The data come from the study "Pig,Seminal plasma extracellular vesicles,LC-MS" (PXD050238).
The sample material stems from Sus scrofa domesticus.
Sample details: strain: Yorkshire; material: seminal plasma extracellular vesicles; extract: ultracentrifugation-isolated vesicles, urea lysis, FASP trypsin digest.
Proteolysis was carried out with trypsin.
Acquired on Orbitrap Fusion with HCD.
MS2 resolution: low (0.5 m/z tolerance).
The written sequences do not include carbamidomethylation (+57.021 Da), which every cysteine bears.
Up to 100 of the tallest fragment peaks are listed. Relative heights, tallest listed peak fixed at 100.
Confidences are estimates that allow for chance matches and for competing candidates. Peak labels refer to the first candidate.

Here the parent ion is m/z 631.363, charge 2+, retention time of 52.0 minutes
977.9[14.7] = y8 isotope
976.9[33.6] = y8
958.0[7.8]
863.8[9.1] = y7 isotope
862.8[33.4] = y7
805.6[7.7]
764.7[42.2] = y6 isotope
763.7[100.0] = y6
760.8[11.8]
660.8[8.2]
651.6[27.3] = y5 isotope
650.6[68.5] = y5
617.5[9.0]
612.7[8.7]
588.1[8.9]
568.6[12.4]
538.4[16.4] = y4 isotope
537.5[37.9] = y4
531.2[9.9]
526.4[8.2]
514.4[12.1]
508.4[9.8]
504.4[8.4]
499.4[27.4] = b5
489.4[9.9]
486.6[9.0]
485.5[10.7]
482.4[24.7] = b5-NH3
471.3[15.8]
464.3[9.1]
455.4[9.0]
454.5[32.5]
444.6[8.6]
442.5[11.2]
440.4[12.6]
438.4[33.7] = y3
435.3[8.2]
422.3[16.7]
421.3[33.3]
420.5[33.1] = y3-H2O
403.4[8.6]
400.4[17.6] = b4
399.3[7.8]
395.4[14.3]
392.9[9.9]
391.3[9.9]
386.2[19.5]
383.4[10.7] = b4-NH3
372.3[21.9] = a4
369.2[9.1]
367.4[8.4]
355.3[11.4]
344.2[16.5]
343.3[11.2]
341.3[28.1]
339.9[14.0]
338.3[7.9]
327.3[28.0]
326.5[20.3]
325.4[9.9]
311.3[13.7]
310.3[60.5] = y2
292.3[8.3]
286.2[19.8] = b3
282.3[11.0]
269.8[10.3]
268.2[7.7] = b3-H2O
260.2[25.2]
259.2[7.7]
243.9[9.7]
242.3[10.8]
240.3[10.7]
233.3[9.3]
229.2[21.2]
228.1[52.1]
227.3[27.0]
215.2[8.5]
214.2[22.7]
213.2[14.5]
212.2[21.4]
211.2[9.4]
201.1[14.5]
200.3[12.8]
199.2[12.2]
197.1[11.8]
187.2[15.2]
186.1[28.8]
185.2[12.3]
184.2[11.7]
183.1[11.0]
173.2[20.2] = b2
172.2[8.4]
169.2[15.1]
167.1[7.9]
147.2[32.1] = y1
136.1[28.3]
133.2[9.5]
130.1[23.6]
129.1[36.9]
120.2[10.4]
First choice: GN(deam)INVILVQYK - 98%
Chemical formula: C58H96N14O17
Theoretical neutral mass: 1260.7078 Da
Bond coverage: 9 of 10
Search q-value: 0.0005
Protein match: Interleukin-1 receptor accessory protein (IL1RAP, A0A0B8RVT3)
Taxon: Sus scrofa
Precursor neutral mass: 1260.711 Da
Residues whose order the peaks leave open: G1-N2